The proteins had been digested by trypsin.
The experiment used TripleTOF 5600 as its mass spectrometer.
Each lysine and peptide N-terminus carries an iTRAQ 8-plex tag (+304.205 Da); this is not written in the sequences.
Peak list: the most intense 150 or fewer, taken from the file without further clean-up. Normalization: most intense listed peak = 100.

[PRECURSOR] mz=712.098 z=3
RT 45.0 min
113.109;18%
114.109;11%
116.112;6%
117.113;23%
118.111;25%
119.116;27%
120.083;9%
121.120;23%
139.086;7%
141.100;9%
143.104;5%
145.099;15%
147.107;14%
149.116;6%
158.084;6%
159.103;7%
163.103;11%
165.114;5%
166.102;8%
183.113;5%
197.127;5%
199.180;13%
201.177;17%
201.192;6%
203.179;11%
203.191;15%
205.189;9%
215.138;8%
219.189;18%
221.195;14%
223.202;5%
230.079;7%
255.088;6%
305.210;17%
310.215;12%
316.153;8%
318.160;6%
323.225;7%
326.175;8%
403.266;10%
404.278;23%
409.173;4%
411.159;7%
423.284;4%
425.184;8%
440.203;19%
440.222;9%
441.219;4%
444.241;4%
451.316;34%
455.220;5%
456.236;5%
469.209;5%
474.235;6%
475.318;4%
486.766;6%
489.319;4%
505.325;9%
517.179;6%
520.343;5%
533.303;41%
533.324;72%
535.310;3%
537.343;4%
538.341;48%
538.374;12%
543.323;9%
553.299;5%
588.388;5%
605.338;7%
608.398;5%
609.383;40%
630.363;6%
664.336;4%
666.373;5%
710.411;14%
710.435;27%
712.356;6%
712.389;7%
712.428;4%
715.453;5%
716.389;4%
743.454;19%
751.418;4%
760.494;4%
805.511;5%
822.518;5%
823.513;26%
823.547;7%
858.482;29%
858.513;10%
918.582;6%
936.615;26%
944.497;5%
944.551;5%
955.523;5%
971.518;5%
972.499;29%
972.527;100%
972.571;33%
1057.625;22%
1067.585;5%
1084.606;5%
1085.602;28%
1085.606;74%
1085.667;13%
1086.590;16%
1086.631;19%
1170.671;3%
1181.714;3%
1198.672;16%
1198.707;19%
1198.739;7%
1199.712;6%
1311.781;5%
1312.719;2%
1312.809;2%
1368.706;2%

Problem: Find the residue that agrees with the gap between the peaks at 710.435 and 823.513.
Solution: The gap equals 113.078 and corresponds to leucine or isoleucine (L/I), which has a residue mass of 113.084.

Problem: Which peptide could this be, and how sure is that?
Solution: VEPLDNLIILTASK
Match confidence: 99%

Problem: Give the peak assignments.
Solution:
- reporter ion, 113.109
- reporter ion, 114.109
- reporter ion, 116.112
- reporter ion, 117.113
- reporter ion, 118.111
- reporter ion, 119.116
- reporter ion, 121.120
- int(LT-H2O), 197.127
- int(LT), 215.138
- whole tag, 305.210
- b1, 404.278
- y1, 451.316
- a2, 505.325
- y2-H2O, 520.343
- b2, 533.324
- y2, 538.341
- int(PLDNL), 553.299
- y3, 609.383
- b3, 630.363
- y4, 710.435
- b4, 743.454
- y5-H2O, 805.511
- y5, 823.513
- b5, 858.482
- y6-H2O, 918.582
- b6, 972.527
- b7-H2O, 1067.585
- b7, 1085.606
- b8, 1198.707
- b8 13C, 1199.712
- b9, 1311.781

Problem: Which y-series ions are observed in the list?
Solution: y1, y2, y3, y4 and y5.

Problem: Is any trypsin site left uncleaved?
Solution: No missed cleavages.